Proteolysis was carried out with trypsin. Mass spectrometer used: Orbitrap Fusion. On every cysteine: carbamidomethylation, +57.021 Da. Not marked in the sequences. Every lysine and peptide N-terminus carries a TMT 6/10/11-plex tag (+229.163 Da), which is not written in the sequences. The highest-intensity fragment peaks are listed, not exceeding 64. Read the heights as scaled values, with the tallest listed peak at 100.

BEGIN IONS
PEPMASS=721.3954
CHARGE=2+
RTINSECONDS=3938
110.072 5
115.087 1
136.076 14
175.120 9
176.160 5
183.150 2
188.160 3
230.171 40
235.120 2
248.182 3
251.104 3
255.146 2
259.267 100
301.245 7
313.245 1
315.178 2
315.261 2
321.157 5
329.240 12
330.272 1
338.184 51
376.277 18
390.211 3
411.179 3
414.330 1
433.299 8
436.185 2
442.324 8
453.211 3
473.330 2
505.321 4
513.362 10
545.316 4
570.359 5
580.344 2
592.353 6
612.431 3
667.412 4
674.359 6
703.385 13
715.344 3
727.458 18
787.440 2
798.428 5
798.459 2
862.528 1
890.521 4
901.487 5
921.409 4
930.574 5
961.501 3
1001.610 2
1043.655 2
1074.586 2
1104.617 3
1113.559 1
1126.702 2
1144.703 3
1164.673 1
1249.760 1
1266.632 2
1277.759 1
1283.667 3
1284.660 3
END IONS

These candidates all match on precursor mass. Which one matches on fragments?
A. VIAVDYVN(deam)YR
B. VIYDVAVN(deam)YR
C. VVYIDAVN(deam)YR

A, sequence VIAVDYVN(deam)YR.

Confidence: very high
Peak identities: {"y2": 338.184, "whole tag": 230.171, "b5": 727.458, "Y immonium": 136.076, "b1": 329.240, "b3": 513.362, "y1": 175.120, "b2": 442.324, "a1": 301.245, "y2-17": 321.157, "b6": 890.521, "y3": 453.211, "b4": 612.431, "b8": 1104.617, "y5": 715.344, "y3-17": 436.185, "y9": 1113.559, "a2": 414.330, "a6": 862.528}